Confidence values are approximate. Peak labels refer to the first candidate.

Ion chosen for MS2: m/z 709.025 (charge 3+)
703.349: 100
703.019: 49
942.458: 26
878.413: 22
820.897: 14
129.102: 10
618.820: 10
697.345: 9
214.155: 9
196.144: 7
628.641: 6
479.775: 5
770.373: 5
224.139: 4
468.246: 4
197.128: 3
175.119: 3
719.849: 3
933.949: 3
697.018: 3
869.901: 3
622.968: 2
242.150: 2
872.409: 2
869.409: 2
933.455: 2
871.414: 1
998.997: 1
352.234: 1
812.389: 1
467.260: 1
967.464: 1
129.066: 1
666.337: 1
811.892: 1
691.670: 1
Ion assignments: 175.119 y1 +R; 479.775 y7^2; 618.820 y9^2 +YD; 719.849 y11^2 +SD; 770.373 y12^2 +T; 820.897 y13^2 +T; 878.413 y14^2 +D; 942.458 y15^2 +K; 628.641 y15^3; 998.997 y16^2 +I; 666.337 y16^3; 242.150 b2 +QI; 811.892 y13-H2O^2; 812.389 y13-NH3^2; 869.409 y14-H2O^2; 869.901 y14-NH3^2; 933.455 y15-H2O^2; 933.949 y15-NH3^2; 224.139 b2-H2O; 352.234 b3-H2O; 467.260 b4-H2O; 468.246 b4-NH3; 871.414 b8-H2O; 967.464 b16-NH3^2; 214.155 a2; 703.019 parent-H2O^3; 703.349 parent-NH3^3
Plausible peptides:
1) QIKDTTSDYDREKLQER, 99%
Modifications: none
Molecular formula: C88H145N27O34
Calculated mass: 2124.0447 Da
Intensity explained: 88%
Bond coverage: 9 of 16
Protein match: Chaperonin GroEL (groEL, B2UKV8)
Species: Akkermansia muciniphila
Order taken from the database: S7-D8, Y9-D10, R11-E16

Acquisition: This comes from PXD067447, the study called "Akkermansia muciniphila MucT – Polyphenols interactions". The specimen is from Akkermansia muciniphila ATCC BAA-835. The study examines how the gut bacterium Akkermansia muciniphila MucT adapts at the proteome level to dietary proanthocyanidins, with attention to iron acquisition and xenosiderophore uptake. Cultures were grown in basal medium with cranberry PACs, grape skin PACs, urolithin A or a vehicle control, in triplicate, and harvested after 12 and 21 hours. Experimental condition: strain: MucT (ATCC BAA-835); material: cells; medium: basal medium; treatment: vehicle control; time: 21 h. The digestion used trypsin. Mass spectrometer Orbitrap Exploris 480, fragmentation HCD.